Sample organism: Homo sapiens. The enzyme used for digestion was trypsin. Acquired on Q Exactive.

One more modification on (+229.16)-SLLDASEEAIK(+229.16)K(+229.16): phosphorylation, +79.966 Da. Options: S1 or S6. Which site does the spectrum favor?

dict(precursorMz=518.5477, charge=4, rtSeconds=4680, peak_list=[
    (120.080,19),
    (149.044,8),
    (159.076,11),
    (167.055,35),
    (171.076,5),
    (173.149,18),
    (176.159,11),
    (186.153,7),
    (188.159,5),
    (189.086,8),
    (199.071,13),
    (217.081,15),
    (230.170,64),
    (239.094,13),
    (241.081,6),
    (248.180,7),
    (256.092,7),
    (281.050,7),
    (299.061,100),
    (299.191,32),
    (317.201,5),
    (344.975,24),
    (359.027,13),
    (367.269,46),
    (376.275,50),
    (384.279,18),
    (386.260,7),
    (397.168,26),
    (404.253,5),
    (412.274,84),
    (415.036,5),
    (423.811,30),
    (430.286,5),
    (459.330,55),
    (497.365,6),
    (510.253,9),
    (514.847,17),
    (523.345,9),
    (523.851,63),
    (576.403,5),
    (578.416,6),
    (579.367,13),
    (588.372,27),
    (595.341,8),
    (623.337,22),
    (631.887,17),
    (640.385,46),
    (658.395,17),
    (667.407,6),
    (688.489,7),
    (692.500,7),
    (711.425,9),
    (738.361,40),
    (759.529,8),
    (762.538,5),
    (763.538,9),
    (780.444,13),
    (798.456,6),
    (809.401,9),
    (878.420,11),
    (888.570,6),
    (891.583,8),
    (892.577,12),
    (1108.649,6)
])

The modified site is S1, giving (+229.16)-S(+79.97)LLDASEEAIK(+229.16)K(+229.16). The fragment evidence, b1+ at 397.168, b3+ at 623.337 and b4+ at 738.361, agrees with S1 but not with S6.

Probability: 0.99
Fragment annotation:
376.275 y1+
367.269 y2++
423.811 y3++
459.330 y4++
523.851 y5++
588.372 y6++
631.887 y7++
667.407 y8++
397.168 b1+
510.253 b2+
623.337 b3+
738.361 b4+
809.401 b5+
514.847 y5-H2O++
579.367 y6-H2O++
658.395 y8-H2O++
412.274 b2-H3PO4+
640.385 b4-H3PO4+
711.425 b5-H3PO4+
798.456 b6-H3PO4+
878.420 b6-H2O+
595.341 a3+
159.076 internal-AS
189.086 internal-SE-CO
199.071 internal-SE-H2O
217.081 internal-SE
230.170 tag ion